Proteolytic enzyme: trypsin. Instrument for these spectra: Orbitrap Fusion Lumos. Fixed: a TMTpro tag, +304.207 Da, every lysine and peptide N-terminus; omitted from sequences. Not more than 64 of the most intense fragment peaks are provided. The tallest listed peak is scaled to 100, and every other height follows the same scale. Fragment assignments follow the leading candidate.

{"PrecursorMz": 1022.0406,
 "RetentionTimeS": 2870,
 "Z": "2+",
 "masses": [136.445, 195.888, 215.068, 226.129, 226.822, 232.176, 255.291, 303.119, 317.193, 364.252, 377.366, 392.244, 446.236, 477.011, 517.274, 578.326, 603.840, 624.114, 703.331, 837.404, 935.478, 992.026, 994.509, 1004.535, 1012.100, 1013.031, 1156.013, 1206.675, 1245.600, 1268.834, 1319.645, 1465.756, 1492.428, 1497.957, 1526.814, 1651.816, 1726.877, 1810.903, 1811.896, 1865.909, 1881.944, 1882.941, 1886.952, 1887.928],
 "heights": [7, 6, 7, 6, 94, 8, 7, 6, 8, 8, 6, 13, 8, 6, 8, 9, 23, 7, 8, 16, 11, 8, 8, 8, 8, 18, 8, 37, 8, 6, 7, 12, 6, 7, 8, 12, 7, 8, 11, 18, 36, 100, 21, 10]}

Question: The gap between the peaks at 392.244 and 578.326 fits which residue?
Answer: The residue mass of tryptophan (W) is 186.079, which matches the gap of 186.082.

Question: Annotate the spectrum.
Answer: 317.193 is y3+; 364.252 is a1+; 392.244 is b1+; 446.236 is y4+; 517.274 is y5+; 578.326 is b2+; 603.840 is y9++; 703.331 is y7+; 837.404 is b5+; 1013.031 is precursor-H2O++; 1206.675 is y9+; 1465.756 is y12+; 1526.814 is b9+; 1651.816 is y13+; 1726.877 is b11+

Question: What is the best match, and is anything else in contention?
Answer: {"SWGSDAKGEAEAAR": "99%"}

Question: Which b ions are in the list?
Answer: b1, b2, b5, b9 and b11.

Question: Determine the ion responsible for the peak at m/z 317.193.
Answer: The annotation at m/z 317.193 is y3+, which stands for the last 3 residues (AAR), charge 1+.